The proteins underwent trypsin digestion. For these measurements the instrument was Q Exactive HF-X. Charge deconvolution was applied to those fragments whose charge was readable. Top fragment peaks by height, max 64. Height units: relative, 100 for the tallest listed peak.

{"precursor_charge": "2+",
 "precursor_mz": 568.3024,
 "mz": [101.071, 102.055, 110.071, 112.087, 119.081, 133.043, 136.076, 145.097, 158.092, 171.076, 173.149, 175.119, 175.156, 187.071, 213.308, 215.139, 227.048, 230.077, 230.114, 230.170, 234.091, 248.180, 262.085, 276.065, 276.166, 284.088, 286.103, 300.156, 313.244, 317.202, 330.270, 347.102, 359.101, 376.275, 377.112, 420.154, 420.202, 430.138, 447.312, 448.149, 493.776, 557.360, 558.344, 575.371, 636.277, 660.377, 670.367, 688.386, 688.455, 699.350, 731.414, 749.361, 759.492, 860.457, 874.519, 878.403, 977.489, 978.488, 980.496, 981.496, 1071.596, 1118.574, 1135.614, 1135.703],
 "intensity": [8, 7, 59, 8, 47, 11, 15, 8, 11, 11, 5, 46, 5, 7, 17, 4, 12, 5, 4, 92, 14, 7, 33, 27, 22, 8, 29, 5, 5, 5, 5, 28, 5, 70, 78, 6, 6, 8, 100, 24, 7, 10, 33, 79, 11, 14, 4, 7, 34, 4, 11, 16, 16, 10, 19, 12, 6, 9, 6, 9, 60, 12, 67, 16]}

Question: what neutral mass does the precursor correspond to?
First m/z − 1.00728, then × 2: 1134.590 Da.

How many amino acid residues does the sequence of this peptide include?
8 amino acid residues.

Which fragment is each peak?
y1 +K[+229.1629]: 376.275
y2 +A: 447.312
y3 +Q: 575.371
y4 +L: 688.455
y5 +A: 759.492
y6 +D: 874.519
b2 +TC[+57.0215]: 262.085
b3 +D: 377.112
b4 +A: 448.149
y3-H2O: 557.360
y3-NH3: 558.344
b3-H2O: 359.101
b4-H2O: 430.138
a2: 234.091
a4: 420.154
internal-DAL: 300.156
internal-C[+57.0215]DA: 347.102
immonium Q: 101.071
immonium C(cam): 133.043
whole tag: 230.170

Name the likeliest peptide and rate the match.
TC[+57.0215]DALQAK[+229.1629] (secure, 99%)

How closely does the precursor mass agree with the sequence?
The computed m/z is 568.3026; the error is therefore -0.3 ppm.

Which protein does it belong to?
NAD(P) transhydrogenase, mitochondrial (NNT, Q13423), residues 1072 to 1079.